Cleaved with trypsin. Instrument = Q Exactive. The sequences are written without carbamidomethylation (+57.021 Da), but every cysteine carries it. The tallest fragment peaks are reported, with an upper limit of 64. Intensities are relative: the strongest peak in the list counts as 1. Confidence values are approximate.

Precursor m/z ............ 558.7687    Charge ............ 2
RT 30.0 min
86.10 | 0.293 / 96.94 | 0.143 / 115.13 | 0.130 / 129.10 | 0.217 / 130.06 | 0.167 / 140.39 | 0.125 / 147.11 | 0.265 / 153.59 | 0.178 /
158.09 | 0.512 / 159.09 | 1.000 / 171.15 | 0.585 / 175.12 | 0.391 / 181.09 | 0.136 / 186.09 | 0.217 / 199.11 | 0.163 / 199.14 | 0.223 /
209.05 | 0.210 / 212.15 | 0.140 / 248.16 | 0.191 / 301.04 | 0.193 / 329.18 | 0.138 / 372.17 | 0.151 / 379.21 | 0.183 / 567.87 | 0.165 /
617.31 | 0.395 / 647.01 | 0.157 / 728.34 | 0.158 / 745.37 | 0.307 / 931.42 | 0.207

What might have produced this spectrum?
NAWQTHFGR
Chance of being right: 0.99
Next best: none

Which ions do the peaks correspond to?
158.09 [a_2+], 159.09 [imm W], 175.12 [y_1+], 186.09 [b_2+], 372.17 [b_3+], 379.21 [y_3+], 617.31 [y_5+], 728.34 [y_6-NH3+], 745.37 [y_6+]

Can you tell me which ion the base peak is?
The annotation at m/z 159.09 is imm W, which stands for the immonium ion of tryptophan.

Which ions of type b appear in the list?
b2 and b3.

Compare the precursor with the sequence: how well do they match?
Theory gives m/z 558.7703; the error is then -2.9 ppm.